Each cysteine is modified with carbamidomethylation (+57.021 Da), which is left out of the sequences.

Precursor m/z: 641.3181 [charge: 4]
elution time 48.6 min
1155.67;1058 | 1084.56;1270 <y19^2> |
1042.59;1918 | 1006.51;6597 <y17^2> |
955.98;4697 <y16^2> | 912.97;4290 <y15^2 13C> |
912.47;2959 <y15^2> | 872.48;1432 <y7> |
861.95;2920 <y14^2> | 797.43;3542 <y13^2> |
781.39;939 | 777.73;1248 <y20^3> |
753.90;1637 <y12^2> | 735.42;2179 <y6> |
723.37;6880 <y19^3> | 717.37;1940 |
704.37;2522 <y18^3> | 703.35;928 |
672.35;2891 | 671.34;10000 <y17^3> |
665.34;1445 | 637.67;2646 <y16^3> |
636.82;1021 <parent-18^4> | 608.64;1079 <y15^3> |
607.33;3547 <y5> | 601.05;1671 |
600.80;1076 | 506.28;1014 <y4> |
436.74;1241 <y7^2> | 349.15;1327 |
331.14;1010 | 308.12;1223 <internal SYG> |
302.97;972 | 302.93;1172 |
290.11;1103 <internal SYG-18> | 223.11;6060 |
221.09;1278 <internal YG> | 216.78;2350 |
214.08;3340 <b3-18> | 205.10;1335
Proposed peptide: GSSYGVTSTESYKETLHKTMVTR (confidence 99%)
Elemental formula: C109H176N30O39S
Calculated mass: 2561.2432 Da
Error: +0.0 ppm
Intensity explained: 71%
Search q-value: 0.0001
Taxon: Homo sapiens
Precursor neutral mass: 2561.243 Da
Stretches of unproven order: G1-S3, Y12-L16, M20-R23

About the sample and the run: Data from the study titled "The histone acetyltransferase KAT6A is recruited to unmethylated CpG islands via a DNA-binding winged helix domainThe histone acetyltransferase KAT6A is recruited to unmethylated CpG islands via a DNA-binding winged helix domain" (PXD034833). Organism of origin: Homo sapiens. Affinity purification–mass spectrometry to identify interaction partners of the histone acetyltransferase KAT6A. FLAG-HA-tagged wild-type KAT6A, a winged helix WH1 KQ-AA DNA-binding mutant and a FLAG-HA-GFP control were stably expressed in HEK293 cells and immunoprecipitated, in biological triplicates. Conditions of this sample: strain: HEK293; material: cells; extract: FLAG immunoprecipitation. Peptides were generated by digestion with trypsin. Peptides were fragmented with HCD and the spectra were recorded on Q Exactive HF.